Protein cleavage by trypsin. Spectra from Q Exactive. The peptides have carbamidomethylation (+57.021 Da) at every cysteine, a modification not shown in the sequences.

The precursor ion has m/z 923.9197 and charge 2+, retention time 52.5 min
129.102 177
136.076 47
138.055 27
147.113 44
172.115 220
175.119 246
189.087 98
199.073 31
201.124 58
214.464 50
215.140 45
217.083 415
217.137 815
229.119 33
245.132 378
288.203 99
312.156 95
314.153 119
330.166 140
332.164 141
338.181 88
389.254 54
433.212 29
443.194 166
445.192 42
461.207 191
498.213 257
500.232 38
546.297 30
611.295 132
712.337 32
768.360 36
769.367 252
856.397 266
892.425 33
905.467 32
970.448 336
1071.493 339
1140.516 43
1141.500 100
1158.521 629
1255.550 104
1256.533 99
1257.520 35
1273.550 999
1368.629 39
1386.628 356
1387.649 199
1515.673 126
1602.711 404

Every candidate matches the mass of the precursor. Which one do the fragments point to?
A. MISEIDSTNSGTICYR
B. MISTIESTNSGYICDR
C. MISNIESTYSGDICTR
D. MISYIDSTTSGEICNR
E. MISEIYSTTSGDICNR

Answer A: MISEIDSTNSGTICYR. Counting the matched b and y ions gives 17 for A, 7 for B, 5 for C, 5 for D and 8 for E.

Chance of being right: 99%
Fragment assignments:
ion	m/z
y11	1273.550
a2	217.137
y10	1158.521
internal SE	217.083
y14	1602.711
b2	245.132
y12	1386.628
y9	1071.493
y8	970.448
y7	856.397
y3	498.213
y6	769.367
y1	175.119
b4	461.207
b4-H2O	443.194
b3	332.164
internal ISE	330.166
y4	611.295
y13	1515.673
b3-H2O	314.153
y11-H2O	1255.550
y10-NH3	1141.500
y11-NH3	1256.533
internal ST	189.087
internal ISE-H2O	312.156
y2	338.181
internal IS	201.124
Y immonium	136.076
internal TI	215.140
y10-H2O	1140.516
internal SEID	445.192
y12-H2O	1368.629
internal ID	229.119
y5	712.337
internal SE-H2O	199.073
a4	433.212